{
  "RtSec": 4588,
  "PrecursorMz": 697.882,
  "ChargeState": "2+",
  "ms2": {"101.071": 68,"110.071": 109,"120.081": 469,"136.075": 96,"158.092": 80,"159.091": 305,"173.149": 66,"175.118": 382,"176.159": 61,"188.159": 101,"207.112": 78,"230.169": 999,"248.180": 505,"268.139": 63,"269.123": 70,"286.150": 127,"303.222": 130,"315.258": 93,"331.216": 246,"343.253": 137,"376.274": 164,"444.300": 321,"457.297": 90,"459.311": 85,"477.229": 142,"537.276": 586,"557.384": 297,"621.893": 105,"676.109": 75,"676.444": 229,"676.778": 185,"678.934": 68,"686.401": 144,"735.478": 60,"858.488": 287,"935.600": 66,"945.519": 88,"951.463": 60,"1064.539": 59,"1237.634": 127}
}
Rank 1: [TMT6plex]-TLLWDSFQR
Certainty: very strong, 99%
Elemental formula: C62[13C]4H100N15[15N]O17
Intensity explained: 61%
Bond coverage: 6 of 8
Observed mass: 1393.749 Da
Stretches of unproven order: W4-D5, F7-Q8
Fragment ions:
ion	m/z
immonium Q	101.071
immonium F	120.081
y1-NH3	158.092
immonium W	159.091
y1	175.118
whole tag	230.169
y2-NH3	286.150
a1	303.222
b1	331.216
b2	444.300
y4	537.276
b3	557.384
b5	858.488
b6	945.519
y7	951.463
y8	1064.539

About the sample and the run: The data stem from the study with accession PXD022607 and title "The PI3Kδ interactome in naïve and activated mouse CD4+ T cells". Source species: Mus musculus. Sample details: material: CD4+ T cell blasts; extract: streptavidin affinity purification; mixed: p110δ-AviTag vs control pull-down, unstimulated vs TCR-stimulated. Enzyme: trypsin. Peptides were fragmented with HCD and the spectra were recorded on Q Exactive Plus.